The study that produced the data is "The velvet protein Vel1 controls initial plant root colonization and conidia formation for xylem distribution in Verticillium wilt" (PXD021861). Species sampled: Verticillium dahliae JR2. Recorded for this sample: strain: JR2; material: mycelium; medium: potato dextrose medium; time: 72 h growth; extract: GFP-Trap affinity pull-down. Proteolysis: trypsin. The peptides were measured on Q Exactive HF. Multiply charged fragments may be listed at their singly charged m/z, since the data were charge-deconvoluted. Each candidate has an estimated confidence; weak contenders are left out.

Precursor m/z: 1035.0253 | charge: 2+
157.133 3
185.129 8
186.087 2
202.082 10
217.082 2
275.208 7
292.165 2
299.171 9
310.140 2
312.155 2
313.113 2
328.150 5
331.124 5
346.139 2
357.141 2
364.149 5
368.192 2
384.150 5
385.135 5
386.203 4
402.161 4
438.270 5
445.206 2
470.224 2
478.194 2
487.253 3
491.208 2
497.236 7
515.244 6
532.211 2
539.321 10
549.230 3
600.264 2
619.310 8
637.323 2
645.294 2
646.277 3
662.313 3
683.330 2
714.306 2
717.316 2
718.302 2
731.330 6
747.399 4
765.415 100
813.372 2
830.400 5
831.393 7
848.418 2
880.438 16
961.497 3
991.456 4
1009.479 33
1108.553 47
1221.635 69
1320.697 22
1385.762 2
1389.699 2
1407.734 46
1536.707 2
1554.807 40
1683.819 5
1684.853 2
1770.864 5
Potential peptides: {"IANSEFSVLVEDPETYKK": "very high"}
Mods: none
Elemental formula: C93H145N21O32
Calculated mass: 2068.0365 Da
Precursor mass error: -0.2 ppm
Explained intensity: 90%
Backbone bonds with an ion: 14 of 17
Species: Verticillium dahliae
Assignments: y6 = 765.415, y10 = 1221.635, y9 = 1108.553, y12 = 1407.734, y13 = 1554.807, y8 = 1009.479, y11 = 1320.697, y7 = 880.438, int(NS) = 202.082, y4 = 539.321, b3 = 299.171, b2 = 185.129, int(PETYK) = 619.310, b5-18 = 497.236, y2 = 275.208, b8-17 = 831.393, b7-18 = 731.330, b5 = 515.244, y3 = 438.270, int(NSE) = 331.124, y15 = 1770.864, int(SEF) = 364.149, int(PET) = 328.150, b8-18 = 830.400, y6-18 = 747.399, int(ANSE) = 402.161, b4 = 386.203, b6 = 662.313, a5 = 487.253, a2 = 157.133, b9 = 961.497, int(SEF-18) = 346.139, int(SE) = 217.082, int(NSEF) = 478.194, int(NSE-18) = 313.113, b8 = 848.418, int(AN) = 186.087, int(YK) = 292.165, int(PET-18) = 310.140, b4-18 = 368.192, b6-17 = 645.294